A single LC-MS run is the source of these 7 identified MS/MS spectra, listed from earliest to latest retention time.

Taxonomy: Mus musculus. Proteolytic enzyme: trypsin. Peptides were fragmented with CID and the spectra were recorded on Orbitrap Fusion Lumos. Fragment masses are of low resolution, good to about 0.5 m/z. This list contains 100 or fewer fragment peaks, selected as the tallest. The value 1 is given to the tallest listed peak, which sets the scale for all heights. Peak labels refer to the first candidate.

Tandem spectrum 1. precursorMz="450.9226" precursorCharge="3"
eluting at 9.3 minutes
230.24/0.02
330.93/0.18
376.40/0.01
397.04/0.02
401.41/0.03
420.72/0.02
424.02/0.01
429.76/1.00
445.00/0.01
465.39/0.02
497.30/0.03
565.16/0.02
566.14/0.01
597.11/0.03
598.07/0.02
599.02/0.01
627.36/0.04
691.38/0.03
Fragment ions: 330.93 is y3++, 497.30 is y6++, 691.38 is b4+, 401.41 is b5-H2O++
Call: (+229.16)-QM(+15.99)GEQRK(+229.16), 0.90
Formula: C50[13C]8H101N15[15N]2O17S
Backbone bonds with an ion: 2 of 6
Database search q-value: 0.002

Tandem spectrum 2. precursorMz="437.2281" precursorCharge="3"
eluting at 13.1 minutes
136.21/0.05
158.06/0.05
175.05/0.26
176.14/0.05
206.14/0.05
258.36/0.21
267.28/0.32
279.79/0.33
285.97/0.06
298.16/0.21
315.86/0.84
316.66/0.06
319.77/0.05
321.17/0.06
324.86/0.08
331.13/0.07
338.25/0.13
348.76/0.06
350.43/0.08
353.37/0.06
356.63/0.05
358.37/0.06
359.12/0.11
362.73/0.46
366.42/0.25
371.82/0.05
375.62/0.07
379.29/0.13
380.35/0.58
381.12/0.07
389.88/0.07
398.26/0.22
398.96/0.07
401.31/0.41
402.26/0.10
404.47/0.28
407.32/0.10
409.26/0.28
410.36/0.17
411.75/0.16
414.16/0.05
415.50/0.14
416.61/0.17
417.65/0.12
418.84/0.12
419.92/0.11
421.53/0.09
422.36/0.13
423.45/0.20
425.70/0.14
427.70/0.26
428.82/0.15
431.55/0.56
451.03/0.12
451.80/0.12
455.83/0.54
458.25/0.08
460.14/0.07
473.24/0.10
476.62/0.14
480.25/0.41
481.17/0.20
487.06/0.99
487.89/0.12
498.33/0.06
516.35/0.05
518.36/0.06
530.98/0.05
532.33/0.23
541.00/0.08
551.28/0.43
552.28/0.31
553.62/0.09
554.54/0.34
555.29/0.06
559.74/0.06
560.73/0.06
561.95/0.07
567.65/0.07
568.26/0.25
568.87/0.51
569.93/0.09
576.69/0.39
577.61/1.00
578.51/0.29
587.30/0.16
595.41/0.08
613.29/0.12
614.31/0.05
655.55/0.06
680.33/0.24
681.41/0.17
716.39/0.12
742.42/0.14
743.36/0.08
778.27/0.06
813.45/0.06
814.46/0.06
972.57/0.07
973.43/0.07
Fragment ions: 175.05 is y1+, 338.25 is y2+, 409.26 is y3+, 480.25 is y4+, 551.28 is y5+, 680.33 is y6+, 398.26 is y7++, 359.12 is b1+, 258.36 is b2++, 315.86 is b3++, 380.35 is b4++, 972.57 is b7+, 487.06 is b7++, 568.26 is b8++, 158.06 is y1-NH3+, 321.17 is y2-NH3+, 498.33 is b2-NH3+, 613.29 is b3-NH3+, 431.55 is parent-H2O+++, 136.21 is Y immonium, 614.31 is b3-NH3+ 13C
Call: (+229.16)-ERDEAAAYR, 0.99
Formula: C52[13C]4H89N16[15N]O19
Backbone bonds with an ion: 8 of 8
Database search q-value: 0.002

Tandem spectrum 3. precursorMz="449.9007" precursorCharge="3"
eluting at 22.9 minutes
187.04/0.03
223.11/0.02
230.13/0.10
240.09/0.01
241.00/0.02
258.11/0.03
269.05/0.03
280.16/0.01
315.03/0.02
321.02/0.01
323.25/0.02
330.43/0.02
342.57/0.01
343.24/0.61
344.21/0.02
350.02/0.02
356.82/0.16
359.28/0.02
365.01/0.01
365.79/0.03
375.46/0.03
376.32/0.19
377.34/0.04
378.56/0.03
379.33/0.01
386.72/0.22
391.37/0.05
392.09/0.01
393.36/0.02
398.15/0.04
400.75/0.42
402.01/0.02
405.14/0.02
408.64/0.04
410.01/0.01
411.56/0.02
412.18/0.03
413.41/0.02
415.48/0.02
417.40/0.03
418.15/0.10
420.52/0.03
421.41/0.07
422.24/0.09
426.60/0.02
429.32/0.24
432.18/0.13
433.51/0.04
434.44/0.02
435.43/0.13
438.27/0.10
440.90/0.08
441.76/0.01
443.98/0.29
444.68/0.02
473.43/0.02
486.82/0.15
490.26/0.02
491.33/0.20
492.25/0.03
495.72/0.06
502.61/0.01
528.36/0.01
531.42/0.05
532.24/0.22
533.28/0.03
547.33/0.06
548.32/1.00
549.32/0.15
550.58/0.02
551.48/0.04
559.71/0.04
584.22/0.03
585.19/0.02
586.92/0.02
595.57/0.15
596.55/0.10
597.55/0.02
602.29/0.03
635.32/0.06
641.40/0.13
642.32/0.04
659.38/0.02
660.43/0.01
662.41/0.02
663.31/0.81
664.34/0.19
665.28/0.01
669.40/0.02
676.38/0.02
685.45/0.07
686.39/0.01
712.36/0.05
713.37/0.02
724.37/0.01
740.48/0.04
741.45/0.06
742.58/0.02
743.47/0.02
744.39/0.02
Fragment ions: 376.32 is y1+, 491.33 is y2+, 548.32 is y3+, 685.45 is y4+, 343.24 is y4++, 532.24 is b3+, 663.31 is b4+, 400.75 is b5++, 429.32 is b6++, 486.82 is b7++, 443.98 is parent-H2O+++, 377.34 is y1+ 13C, 492.25 is y2+ 13C, 533.28 is b3+ 13C, 549.32 is y3+ 13C, 664.34 is b4+ 13C, 686.39 is y4+ 13C
Call: (+229.16)-NGMMHGDK(+229.16), 0.99
Formula: C50[13C]8H96N14[15N]2O16S2
Backbone bonds with an ion: 5 of 7
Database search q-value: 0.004

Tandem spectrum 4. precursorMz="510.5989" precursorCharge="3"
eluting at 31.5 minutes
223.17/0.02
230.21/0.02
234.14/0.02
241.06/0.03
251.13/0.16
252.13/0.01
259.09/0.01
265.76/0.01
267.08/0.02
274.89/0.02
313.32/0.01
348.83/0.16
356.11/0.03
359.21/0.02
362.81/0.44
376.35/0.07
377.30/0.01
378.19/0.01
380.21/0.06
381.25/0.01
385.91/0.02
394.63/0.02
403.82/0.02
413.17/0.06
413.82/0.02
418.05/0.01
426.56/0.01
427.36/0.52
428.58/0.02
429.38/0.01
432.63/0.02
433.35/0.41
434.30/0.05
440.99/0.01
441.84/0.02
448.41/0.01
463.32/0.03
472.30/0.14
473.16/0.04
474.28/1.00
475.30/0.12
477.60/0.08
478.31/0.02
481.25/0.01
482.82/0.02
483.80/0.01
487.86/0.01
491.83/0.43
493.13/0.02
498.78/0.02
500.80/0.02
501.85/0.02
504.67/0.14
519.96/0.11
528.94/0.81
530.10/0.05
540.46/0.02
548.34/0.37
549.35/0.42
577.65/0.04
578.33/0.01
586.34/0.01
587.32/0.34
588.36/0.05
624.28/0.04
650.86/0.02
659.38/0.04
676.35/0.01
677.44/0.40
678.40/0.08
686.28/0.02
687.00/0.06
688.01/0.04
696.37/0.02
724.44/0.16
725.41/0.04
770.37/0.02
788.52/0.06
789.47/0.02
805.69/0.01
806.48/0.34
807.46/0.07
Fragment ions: 376.35 is y1+, 433.35 is y2+, 548.34 is y3+, 677.44 is y4+, 806.48 is y5+, 472.30 is y6++, 528.94 is y7++, 474.28 is b2+, 587.32 is b3+, 724.44 is b4+, 362.81 is b4++, 427.36 is b5++, 491.83 is b6++, 549.35 is b7++, 659.38 is y4-H2O+, 519.96 is y7-H2O++, 504.67 is parent-H2O+++, 377.30 is y1+ 13C, 434.30 is y2+ 13C, 475.30 is b2+ 13C, 588.36 is b3+ 13C, 678.40 is y4+ 13C, 725.41 is b4+ 13C, 807.46 is y5+ 13C
Call: (+229.16)-EDLHEEDGK(+229.16), 0.99
Formula: C59[13C]8H106N14[15N]2O24
Backbone bonds with an ion: 7 of 8
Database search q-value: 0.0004

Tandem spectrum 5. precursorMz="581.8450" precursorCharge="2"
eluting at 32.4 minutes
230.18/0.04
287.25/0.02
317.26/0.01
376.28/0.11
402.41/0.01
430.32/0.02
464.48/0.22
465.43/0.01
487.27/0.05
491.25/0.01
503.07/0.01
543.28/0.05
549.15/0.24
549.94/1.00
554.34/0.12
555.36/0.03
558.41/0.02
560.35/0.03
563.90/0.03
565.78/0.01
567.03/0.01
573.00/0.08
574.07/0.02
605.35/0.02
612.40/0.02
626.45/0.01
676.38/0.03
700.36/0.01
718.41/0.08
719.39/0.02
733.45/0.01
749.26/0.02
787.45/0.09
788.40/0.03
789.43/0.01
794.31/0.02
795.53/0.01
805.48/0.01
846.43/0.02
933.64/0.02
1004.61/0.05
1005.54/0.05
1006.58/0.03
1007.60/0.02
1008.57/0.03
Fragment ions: 376.28 is y1+, 676.38 is y4+, 430.32 is b2+, 487.27 is b3+, 700.36 is b5+, 787.45 is b6+, 560.35 is y3-NH3+, 573.00 is parent-H2O++, 788.40 is b6+ 13C
Call: (+229.16)-AEGVNSK(+229.16), 0.85; else something else, 0.15
Formula: C44[13C]8H89N11[15N]2O16
Backbone bonds with an ion: 4 of 6
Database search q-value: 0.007

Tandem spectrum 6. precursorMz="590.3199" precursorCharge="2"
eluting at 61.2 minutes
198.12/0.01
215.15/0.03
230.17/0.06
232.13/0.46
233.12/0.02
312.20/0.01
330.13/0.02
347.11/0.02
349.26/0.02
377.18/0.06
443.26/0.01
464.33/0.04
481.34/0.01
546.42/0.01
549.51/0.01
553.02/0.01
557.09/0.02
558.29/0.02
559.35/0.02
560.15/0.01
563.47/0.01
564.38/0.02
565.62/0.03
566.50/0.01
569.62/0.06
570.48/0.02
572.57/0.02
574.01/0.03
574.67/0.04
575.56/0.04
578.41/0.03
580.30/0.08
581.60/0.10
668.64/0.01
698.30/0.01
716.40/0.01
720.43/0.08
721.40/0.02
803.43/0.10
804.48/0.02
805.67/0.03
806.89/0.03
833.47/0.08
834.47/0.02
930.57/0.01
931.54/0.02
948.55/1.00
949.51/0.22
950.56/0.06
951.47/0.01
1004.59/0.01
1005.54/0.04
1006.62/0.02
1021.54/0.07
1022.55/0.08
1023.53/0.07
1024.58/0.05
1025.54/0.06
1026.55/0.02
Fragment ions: 232.13 is y2+, 803.43 is y7+, 377.18 is b1+, 464.33 is b2+, 720.43 is b4+, 833.47 is b5+, 948.55 is b6+, 1005.54 is b7+, 215.15 is y2-NH3+, 330.13 is y3-NH3+, 349.26 is a1+, 581.60 is parent-H2O++, 721.40 is b4+ 13C, 804.48 is y7+ 13C, 834.47 is b5+ 13C, 949.51 is b6+ 13C, 1006.62 is b7+ 13C
Call: (+229.16)-FSQQLDGR, 0.99
Formula: C48[13C]4H83N14[15N]O16
Backbone bonds with an ion: 6 of 7
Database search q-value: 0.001

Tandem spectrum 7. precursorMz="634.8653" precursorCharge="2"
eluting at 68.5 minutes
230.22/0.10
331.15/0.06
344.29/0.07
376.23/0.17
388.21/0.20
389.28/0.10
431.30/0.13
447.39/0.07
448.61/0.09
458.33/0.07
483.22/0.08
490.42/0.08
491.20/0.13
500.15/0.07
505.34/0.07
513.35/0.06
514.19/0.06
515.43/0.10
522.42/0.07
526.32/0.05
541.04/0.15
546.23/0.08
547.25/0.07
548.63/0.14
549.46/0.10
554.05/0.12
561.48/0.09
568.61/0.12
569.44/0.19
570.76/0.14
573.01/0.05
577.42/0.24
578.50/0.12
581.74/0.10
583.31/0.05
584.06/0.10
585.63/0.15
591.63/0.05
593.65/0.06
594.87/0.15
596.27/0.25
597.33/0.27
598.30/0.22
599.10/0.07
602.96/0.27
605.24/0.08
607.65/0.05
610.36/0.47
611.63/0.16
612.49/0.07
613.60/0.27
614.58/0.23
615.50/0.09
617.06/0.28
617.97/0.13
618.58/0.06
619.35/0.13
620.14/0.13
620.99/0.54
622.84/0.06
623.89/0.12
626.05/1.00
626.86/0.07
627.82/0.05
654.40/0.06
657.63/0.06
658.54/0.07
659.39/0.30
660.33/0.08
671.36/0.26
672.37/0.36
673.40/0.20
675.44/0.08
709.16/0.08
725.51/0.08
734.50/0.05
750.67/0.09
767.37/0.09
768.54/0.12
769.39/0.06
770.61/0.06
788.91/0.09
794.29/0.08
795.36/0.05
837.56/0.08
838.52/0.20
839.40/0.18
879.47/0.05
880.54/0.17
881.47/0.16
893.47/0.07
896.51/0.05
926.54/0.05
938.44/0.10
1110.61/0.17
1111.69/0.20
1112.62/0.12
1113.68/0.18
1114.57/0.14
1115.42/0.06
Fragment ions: 376.23 is y1+, 447.39 is y2+, 610.36 is y3+, 725.51 is y4+, 838.52 is y5+, 344.29 is b1+, 431.30 is b2+, 659.39 is b4+, 893.47 is b6+, 526.32 is b3-H2O+, 626.05 is parent-H2O++, 660.33 is b4+ 13C
Call: (+229.16)-NSLDYAK(+229.16), 0.90
Formula: C51[13C]8H95N11[15N]2O17
Backbone bonds with an ion: 6 of 6
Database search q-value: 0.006